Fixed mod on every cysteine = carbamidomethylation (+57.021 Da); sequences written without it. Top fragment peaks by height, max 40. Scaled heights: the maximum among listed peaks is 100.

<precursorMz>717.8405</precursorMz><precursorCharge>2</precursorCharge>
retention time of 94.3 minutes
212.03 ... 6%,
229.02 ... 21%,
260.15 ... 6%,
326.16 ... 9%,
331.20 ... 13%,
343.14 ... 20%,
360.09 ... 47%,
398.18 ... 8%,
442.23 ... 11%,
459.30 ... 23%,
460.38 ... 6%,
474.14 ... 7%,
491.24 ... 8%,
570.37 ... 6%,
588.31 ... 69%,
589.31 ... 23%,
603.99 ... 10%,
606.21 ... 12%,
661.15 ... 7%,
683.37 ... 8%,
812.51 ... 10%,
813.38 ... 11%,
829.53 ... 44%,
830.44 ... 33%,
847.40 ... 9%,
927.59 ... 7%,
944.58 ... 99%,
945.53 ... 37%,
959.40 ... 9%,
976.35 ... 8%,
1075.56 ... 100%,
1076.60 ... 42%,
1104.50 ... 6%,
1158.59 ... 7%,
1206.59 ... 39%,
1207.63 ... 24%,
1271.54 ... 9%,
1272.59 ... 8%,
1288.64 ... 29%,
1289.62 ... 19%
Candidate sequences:
* NNMMDQIEQALK: 99%
PTMs: none; Calculated monoisotopic mass: 1433.6643 Da; Error: +1.5 ppm; Bond coverage: 10 of 11; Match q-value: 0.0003; Protein match: Lipase-esterase (lip3, Q601F4); Observed mass: 1433.666 Da
Annotation: 260.15 is y2 | 331.20 is y3 | 459.30 is y4 | 588.31 is y5 | 829.53 is y7 | 944.58 is y8 | 1075.56 is y9 | 1206.59 is y10 | 603.99 is y10++ | 661.15 is y11++ | 229.02 is b2 | 360.09 is b3 | 491.24 is b4 | 606.21 is b5 | 847.40 is b7 | 976.35 is b8 | 1104.50 is b9 | 1288.64 is b11 | 442.23 is y4-NH3 | 570.37 is y5-H2O | 683.37 is y6-H2O | 812.51 is y7-NH3 | 927.59 is y8-NH3 | 212.03 is b2-NH3 | 343.14 is b3-NH3 | 474.14 is b4-NH3 | 959.40 is b8-NH3 | 1158.59 is b10-NH3 | 1271.54 is b11-NH3 | 460.38 is y4 M+1 | 589.31 is y5 M+1 | 945.53 is y8 M+1 | 1076.60 is y9 M+1 | 1207.63 is y10 M+1 | 1272.59 is b11-NH3 M+1 | 1289.62 is b11 M+1

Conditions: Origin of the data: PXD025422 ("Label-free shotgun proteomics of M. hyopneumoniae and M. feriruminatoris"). Species listed for the study: Mesomycoplasma hyopneumoniae 232 and Mycoplasma feriruminatoris. Enzyme used for proteolysis: trypsin. Data were collected with CID fragmentation on LTQ Orbitrap Velos. Fragment masses are of low resolution, good to about 0.5 m/z.